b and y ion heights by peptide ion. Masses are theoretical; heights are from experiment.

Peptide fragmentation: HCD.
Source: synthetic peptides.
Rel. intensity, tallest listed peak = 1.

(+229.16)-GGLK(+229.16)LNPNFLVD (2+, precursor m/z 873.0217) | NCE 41
- 233.113[0.02] "y2"
- 287.192[0.03] "b1"
- 344.213[0.03] "b2"
- 457.297[0.06] "b3"
- 521.345[0.66] "b6(2+)"
- 569.871[0.11] "b7(2+)"
- 626.893[1.00] "b8(2+)"
- 700.427[0.24] "b9(2+)"
- 756.969[0.05] "b10(2+)"
- 814.555[0.14] "b4"
- 927.639[0.07] "b5"
- 1041.682[0.20] "b6"
- 1138.735[0.01] "b7"
- 1252.778[0.04] "b8"

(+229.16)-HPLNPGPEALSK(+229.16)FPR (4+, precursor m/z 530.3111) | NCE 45
- 175.119[0.13] "y1"
- 184.118[0.05] "b1(2+)"
- 232.645[0.04] "b2(2+)"
- 272.172[0.06] "y2"
- 289.187[0.03] "b3(2+)"
- 346.208[0.09] "b4(2+)"
- 367.229[1.00] "b1"
- 419.240[0.04] "y3"
- 432.269[0.03] "y5(2+)"
- 464.282[0.05] "b2"
- 488.811[0.03] "y6(2+)"
- 524.329[0.14] "y7(2+)"
- 577.366[0.07] "b3"
- 588.851[0.08] "y8(2+)"
- 637.377[0.16] "y9(2+)"
- 665.888[0.15] "y10(2+)"
- 691.409[0.11] "b4"
- 714.414[0.08] "y11(2+)"
- 776.498[0.04] "y4"
- 863.530[0.06] "y5"
- 976.614[0.04] "y6"
- 1047.651[0.05] "y7"
- 1273.747[0.05] "y9"
- 1330.768[0.02] "y10"

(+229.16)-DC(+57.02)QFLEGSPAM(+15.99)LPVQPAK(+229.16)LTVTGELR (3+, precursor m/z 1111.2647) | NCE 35
- 175.119[0.29] "y1"
- 288.203[0.49] "y2"
- 345.197[0.29] "b1"
- 474.267[0.09] "y4"
- 505.228[0.16] "b2"
- 575.315[0.13] "y5"
- 623.390[0.04] "y9(2+)"
- 633.286[0.45] "b3"
- 674.383[0.11] "y6"
- 707.435[0.49] "y11(2+)"
- 771.464[0.22] "y12(2+)"
- 775.431[0.16] "y7"
- 780.355[0.73] "b4"
- 820.998[0.02] "y13(2+)"
- 869.525[0.65] "y14(2+)"
- 888.515[0.18] "y8"
- 893.439[0.62] "b5"
- 926.067[0.11] "y15(2+)"
- 1022.481[0.67] "b6"
- 1079.503[0.35] "b7"
- 1083.630[0.04] "y18(2+)"
- 1155.656[0.04] "y20(2+)"
- 1166.535[1.00] "b8"
- 1245.773[0.09] "y9"
- 1263.588[0.02] "b9"
- 1334.625[0.18] "b10"
- 1413.863[0.73] "y11"
- 1481.660[0.07] "b11"
- 1541.921[0.15] "y12"
- 1594.744[0.04] "b12"
- 1640.990[0.05] "y13"
- 1738.042[0.33] "y14"
- 1851.126[0.02] "y15"

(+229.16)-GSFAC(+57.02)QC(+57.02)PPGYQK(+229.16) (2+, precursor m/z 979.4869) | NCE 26
- 287.192[0.04] "b1"
- 374.224[0.07] "b2"
- 376.276[0.21] "y1"
- 459.766[0.04] "y6(2+)"
- 504.334[0.17] "y2"
- 521.292[0.13] "b3"
- 592.329[0.17] "b4"
- 667.398[0.06] "y3"
- 724.419[0.06] "y4"
- 752.360[0.13] "b5"
- 821.472[0.17] "y5"
- 880.418[0.23] "b6"
- 918.525[1.00] "y6"
- 1040.449[0.73] "b7"
- 1078.555[0.20] "y7"
- 1137.502[0.04] "b8"
- 1206.614[0.06] "y8"
- 1291.576[0.03] "b10"
- 1366.645[0.08] "y9"
- 1437.682[0.07] "y10"
- 1454.639[0.07] "b11"
- 1582.698[0.06] "b12"
- 1584.750[0.02] "y11"
- 1671.782[0.01] "y12"

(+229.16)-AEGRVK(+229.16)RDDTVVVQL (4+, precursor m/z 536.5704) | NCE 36
- 132.102[0.12] "y1"
- 260.160[0.03] "y2"
- 322.190[0.01] "b4(2+)"
- 430.250[0.07] "b2"
- 457.614[0.07] "b8(3+)"
- 495.956[0.14] "b9(3+)"
- 529.639[0.07] "b10(3+)"
- 562.661[0.32] "b11(3+)"
- 595.684[1.00] "b12(3+)"
- 628.707[0.50] "b13(3+)"
- 671.393[0.24] "b14(3+)"
- 743.431[0.02] "b9(2+)"
- 893.023[0.06] "b12(2+)"
- 942.557[0.02] "b13(2+)"

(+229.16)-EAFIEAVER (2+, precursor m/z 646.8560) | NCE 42
- 175.119[1.00] "y1"
- 304.162[0.08] "y2"
- 359.213[0.39] "b1"
- 403.230[0.05] "y3"
- 430.250[0.35] "b2"
- 474.267[0.40] "y4"
- 577.318[0.70] "b3"
- 603.310[0.07] "y5"
- 690.402[0.38] "b4"
- 716.394[0.07] "y6"
- 819.445[0.50] "b5"
- 863.462[0.09] "y7"
- 890.482[0.30] "b6"
- 934.499[0.21] "y8"
- 989.551[0.04] "b7"

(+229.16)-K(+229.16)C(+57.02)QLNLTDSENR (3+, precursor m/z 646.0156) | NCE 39
- 175.119[0.75] "y1"
- 289.162[0.50] "y2"
- 294.218[0.16] "b1(2+)"
- 374.233[0.16] "b2(2+)"
- 438.262[0.47] "b3(2+)"
- 494.804[0.23] "b4(2+)"
- 505.237[1.00] "y4"
- 551.826[0.71] "b5(2+)"
- 587.428[0.06] "b1"
- 608.368[0.24] "b6(2+)"
- 620.263[0.10] "y5"
- 658.892[0.05] "b7(2+)"
- 716.405[0.34] "b8(2+)"
- 721.311[0.22] "y6"
- 759.921[0.05] "b9(2+)"
- 824.442[0.06] "b10(2+)"
- 834.395[0.08] "y7"
- 881.464[0.19] "b11(2+)"
- 948.438[0.14] "y8"
- 1061.522[0.05] "y9"

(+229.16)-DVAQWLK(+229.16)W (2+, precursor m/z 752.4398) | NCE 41
- 205.097[0.14] "y1"
- 345.197[0.91] "b1"
- 444.266[0.42] "b2"
- 515.303[0.49] "b3"
- 562.355[0.37] "y2"
- 643.361[1.00] "b4"
- 650.395[0.13] "b7(2+)"
- 675.439[0.20] "y3"
- 829.441[0.40] "b5"
- 861.518[0.22] "y4"
- 942.525[0.23] "b6"
- 989.577[0.08] "y5"
- 1060.614[0.10] "y6"
- 1159.682[0.08] "y7"

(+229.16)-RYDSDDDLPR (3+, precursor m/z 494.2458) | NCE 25
- 175.119[0.09] "y1"
- 193.639[0.02] "b1(2+)"
- 272.172[0.09] "y2"
- 332.684[0.67] "b3(2+)"
- 376.200[0.02] "b4(2+)"
- 385.256[0.47] "y3"
- 433.714[0.26] "b5(2+)"
- 491.227[0.29] "b6(2+)"
- 500.283[0.15] "y4"
- 548.741[1.00] "b7(2+)"
- 605.283[0.18] "b8(2+)"
- 615.310[0.14] "y5"
- 653.809[0.03] "b9(2+)"
- 730.337[0.04] "y6"
- 817.369[0.26] "y7"
- 1096.474[0.02] "b7"

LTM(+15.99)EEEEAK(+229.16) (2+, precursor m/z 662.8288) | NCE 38
- 215.139[0.10] "b2"
- 362.174[0.07] "b3"
- 376.276[0.81] "y1"
- 447.313[1.00] "y2"
- 491.217[0.07] "b4"
- 576.355[0.74] "y3"
- 705.398[0.78] "y4"
- 834.441[0.64] "y5"
- 963.483[0.46] "y6"

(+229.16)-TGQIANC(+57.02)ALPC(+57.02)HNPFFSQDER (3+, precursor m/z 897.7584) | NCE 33
- 175.119[0.21] "y1"
- 304.162[0.82] "y2"
- 331.218[0.06] "b1"
- 388.239[0.04] "b2"
- 419.188[0.04] "y3"
- 516.298[0.27] "b3"
- 629.382[0.41] "b4"
- 634.279[0.13] "y5"
- 638.789[0.12] "y10(2+)"
- 700.419[0.36] "b5"
- 767.331[0.45] "y12(2+)"
- 776.882[0.09] "b12(2+)"
- 781.348[0.11] "y6"
- 814.462[0.25] "b6"
- 823.873[0.05] "y13(2+)"
- 833.903[0.33] "b13(2+)"
- 928.416[0.06] "y7"
- 955.964[0.04] "b15(2+)"
- 974.493[0.20] "b7"
- 1025.469[1.00] "y8"
- 1045.530[0.62] "b8"
- 1139.512[0.33] "y9"
- 1158.614[0.64] "b9"
- 1194.557[0.05] "b19(2+)"
- 1276.571[0.09] "y10"
- 1415.697[0.04] "b11"
- 1436.601[0.04] "y11"
- 1533.654[0.31] "y12"

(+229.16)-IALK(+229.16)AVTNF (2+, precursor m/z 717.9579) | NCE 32
- 280.129[0.05] "y2"
- 343.254[0.31] "b1"
- 381.177[0.03] "y3"
- 414.291[0.20] "b2"
- 442.820[0.25] "b4(2+)"
- 478.339[0.53] "b5(2+)"
- 527.375[0.21] "b3"
- 527.873[1.00] "b6(2+)"
- 578.397[0.64] "b7(2+)"
- 635.418[0.75] "b8(2+)"
- 884.633[0.09] "b4"
- 908.540[0.21] "y6"
- 955.670[0.12] "b5"
- 1021.624[0.19] "y7"
- 1054.739[0.13] "b6"
- 1092.661[0.57] "y8"
- 1155.786[0.04] "b7"